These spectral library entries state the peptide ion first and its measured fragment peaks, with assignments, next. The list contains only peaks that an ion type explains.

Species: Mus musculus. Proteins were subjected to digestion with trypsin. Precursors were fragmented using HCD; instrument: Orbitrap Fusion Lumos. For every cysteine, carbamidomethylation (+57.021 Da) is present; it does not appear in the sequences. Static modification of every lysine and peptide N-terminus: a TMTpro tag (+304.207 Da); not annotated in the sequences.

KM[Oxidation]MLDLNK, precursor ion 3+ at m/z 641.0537
(619.722, 1000) <prec-CH4SO^3+>
(678.449, 409) <y3>
(451.321, 372) <y1>
(305.215, 300) <cleaved tag>
(565.364, 248) <y2>
(793.476, 236) <y4>
(369.263, 155) <b1^2+>
(1120.641, 150) <y7-CH4SO>
(622.356, 137) <b5^2+>
(906.560, 129) <y5>
(1179.709, 129) <b5-CH4SO>
(737.518, 83) <b1>
(1037.602, 73) <y6>
(508.302, 62) <b3^2+>
Probability correct: 0.90
Other contenders: KMM[Oxidation]LDLNK 0.10

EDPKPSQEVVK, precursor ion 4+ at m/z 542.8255
(539.824, 1000) <b4^2+>
(550.389, 384) <y2>
(451.320, 353) <y1>
(549.285, 179) <b2>
(760.418, 155) <b8^2+>
(442.194, 111) <int. PSQE>
(649.458, 71) <y3>
(305.215, 70) <cleaved tag>
(313.151, 63) <int. PSQ>
(295.140, 60) <int. PSQ-H2O>
(695.896, 53) <b7^2+>
(778.500, 43) <y4>
(258.109, 37) <int. QE>
(631.867, 33) <b6^2+>
(622.861, 28) <b6-H2O^2+>
(434.257, 27) <b1>
(530.363, 27) <int. PK>
(275.698, 24) <y2^2+>
(101.071, 23) <imm Q>
(185.092, 22) <int. PS>
(809.951, 19) <b9^2+>
(530.818, 18) <b4-H2O^2+>
(345.141, 18) <int. SQE>
(157.097, 17) <int. PS-CO>
(971.550, 16) <int. PKPSQE>
(216.098, 13) <int. SQ>
(167.082, 13) <int. PS-H2O>
(502.368, 12) <int. PK-CO>
(993.590, 10) <y6>
Probability correct: 0.99

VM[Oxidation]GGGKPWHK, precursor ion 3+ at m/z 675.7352
(376.288, 1000) <a1>
(871.511, 817) <y4>
(654.402, 807) <prec-CH4SO^3+>
(451.320, 709) <y1>
(305.215, 644) <cleaved tag>
(588.380, 608) <y2>
(404.283, 518) <b1>
(644.394, 181) <y5-NH3^2+ isotope>
(110.072, 135) <imm H>
(737.945, 134) <y8^2+>
(643.893, 121) <y5-NH3^2+>
(577.846, 119) <b6^2+>
(487.320, 102) <b2-CH4SO>
(774.460, 89) <y3>
(1090.692, 88) <b6-CH4SO>
(551.320, 83) <b2>
Probability correct: 0.99

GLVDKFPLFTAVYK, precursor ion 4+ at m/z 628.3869
(634.898, 1000) <b6^2+>
(561.363, 532) <b5^2+>
(614.384, 531) <y2>
(451.321, 406) <y1>
(739.967, 317) <b8^2+>
(120.081, 268) <imm F>
(713.458, 131) <y3>
(136.076, 90) <imm Y>
(475.321, 90) <b2>
(183.149, 83) <int. PL-CO>
(211.144, 80) <int. PL>
(305.215, 79) <cleaved tag>
(689.417, 63) <b4>
(784.490, 62) <y4>
(855.021, 59) <b10-H2O^2+>
(813.503, 54) <b9^2+>
(864.025, 48) <b10^2+>
(900.044, 45) <b11^2+ isotope>
(231.113, 45) <int. FT-H2O>
(885.539, 44) <y5>
(683.426, 43) <b7^2+>
(574.389, 43) <b3>
(899.543, 37) <b11^2+>
(358.213, 33) <int. FPL>
(891.039, 30) <b11-H2O^2+ isotope>
(625.892, 28) <b6-H2O^2+>
(307.695, 26) <y2^2+>
(890.538, 24) <b11-H2O^2+>
(362.238, 21) <b1>
(173.092, 21) <int. TA>
(548.336, 19) <int. DK>
(249.124, 17) <int. FT>
Probability correct: 0.99